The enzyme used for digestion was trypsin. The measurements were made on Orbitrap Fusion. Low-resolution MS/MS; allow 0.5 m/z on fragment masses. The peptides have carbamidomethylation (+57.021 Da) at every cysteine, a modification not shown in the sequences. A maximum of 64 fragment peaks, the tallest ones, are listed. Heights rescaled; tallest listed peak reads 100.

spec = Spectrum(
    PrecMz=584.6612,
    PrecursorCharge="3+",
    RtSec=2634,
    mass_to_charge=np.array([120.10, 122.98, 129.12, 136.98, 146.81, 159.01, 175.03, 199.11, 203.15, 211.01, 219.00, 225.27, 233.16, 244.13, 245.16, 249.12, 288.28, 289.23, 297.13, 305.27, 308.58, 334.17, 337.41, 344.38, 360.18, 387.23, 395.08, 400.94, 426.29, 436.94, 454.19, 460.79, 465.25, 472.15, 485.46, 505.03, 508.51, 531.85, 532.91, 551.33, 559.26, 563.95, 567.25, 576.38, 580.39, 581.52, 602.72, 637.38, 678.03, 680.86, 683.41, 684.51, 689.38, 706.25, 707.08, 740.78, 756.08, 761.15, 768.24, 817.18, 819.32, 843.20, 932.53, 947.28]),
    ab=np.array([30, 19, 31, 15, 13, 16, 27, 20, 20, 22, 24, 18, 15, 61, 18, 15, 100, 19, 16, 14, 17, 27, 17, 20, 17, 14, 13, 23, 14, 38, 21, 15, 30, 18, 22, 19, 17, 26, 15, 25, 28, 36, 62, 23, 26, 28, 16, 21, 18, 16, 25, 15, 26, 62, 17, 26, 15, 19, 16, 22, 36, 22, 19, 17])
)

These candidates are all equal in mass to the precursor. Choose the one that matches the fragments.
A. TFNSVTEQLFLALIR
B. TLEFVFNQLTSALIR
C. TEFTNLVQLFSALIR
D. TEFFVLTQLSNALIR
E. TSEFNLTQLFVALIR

The answer is TEFTNLVQLFSALIR, option C.

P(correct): 99%
Annotated peaks: F immonium 120.10; y1+ 175.03; y2+ 288.28; y4-H2O+ 454.19; y4+ 472.15; y5+ 559.26; y10++ 580.39; y11++ 637.38; y6+ or b6+ 706.25; y7+ 819.32